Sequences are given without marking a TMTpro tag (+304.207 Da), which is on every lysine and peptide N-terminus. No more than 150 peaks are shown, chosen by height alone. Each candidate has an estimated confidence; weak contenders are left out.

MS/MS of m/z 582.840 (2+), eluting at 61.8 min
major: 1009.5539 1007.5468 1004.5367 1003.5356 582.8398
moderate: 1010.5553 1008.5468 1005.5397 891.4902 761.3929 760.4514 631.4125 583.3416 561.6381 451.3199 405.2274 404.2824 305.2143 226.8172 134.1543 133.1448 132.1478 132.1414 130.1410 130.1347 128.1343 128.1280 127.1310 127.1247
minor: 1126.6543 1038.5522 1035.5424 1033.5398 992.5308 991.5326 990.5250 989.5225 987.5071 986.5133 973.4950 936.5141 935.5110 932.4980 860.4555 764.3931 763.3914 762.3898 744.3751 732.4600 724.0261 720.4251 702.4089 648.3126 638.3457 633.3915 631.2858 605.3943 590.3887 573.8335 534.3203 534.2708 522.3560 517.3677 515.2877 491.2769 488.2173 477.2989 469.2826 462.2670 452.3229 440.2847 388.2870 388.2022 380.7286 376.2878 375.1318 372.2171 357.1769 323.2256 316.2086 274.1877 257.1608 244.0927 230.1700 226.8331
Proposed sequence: VLNQ(+0.98)MVR
Match confidence: 99%
Calculated mass: 1163.6657 Da
Explained intensity: 57%
Bonds covered: 5 of 6
Protein match: Large ribosomal subunit protein bL28 (rpmB, A0A1Z3NAV2)
Location: 41-47
Protein's organism: Bdellovibrio bacteriovorus
Measured neutral mass: 1163.665 Da
Stretches of unproven order: V6-R7
Peak annotations: precursor 2+ = 582.8398, reporter = 130.1347, reporter = 130.1410, reporter = 128.1280, reporter = 128.1343, reporter = 132.1414, reporter = 133.1448, reporter = 127.1310, reporter = 132.1478, reporter = 134.1543, reporter = 127.1247, b4 = 760.4514, precursor 2+ isotope = 583.3416, b5 = 891.4902, y3 = 405.2274, b1 = 404.2824, b3 = 631.4125, y6 = 761.3929, cleaved tag = 305.2143, b2 = 517.3677, y6 isotope = 762.3898, y2-NH3 = 257.1608, internal LNQ(+0.98) = 357.1769, y5 = 648.3126, y4 = 534.2708, a4 = 732.4600, y3-NH3 = 388.2022, internal LNQ(+0.98)M = 488.2173, internal NQ(+0.98)M = 375.1318, a1 = 376.2878, y6 2nd isotope = 763.3914, y2 = 274.1877, y5-NH3 = 631.2858, y6-NH3 = 744.3751, precursor-H2O 2+ = 573.8335

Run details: Enzymatic digestion was performed using trypsin. Which instrument? Orbitrap Fusion Lumos.